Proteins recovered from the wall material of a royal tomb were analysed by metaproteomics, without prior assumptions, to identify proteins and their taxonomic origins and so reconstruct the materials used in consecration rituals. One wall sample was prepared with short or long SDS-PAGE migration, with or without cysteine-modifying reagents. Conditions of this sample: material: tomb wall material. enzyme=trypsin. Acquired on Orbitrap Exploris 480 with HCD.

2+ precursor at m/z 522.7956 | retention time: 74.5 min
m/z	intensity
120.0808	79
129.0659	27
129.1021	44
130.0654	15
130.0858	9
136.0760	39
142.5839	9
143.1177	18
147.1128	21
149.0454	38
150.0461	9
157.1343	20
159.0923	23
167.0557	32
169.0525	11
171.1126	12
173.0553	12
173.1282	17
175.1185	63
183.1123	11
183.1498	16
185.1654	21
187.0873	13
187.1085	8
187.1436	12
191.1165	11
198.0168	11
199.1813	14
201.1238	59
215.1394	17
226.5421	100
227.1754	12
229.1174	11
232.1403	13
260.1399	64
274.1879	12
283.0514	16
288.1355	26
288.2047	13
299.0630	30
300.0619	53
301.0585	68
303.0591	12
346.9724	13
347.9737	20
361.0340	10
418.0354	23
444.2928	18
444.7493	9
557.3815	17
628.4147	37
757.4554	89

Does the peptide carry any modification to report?
No, none to report.

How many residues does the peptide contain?
Length: 9 residues.

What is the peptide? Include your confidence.
TWEALVGLR
Probability: 0.99
Not ruled out: none

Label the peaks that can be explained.
imm W: 159.0923
y1: 175.1185
a2: 260.1399
b2: 288.1355
y2: 288.2047
y4: 444.2928
y5: 557.3815
y6: 628.4147
y7: 757.4554

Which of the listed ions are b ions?
b2.

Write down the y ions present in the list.
y1, y2, y4, y5, y6 and y7.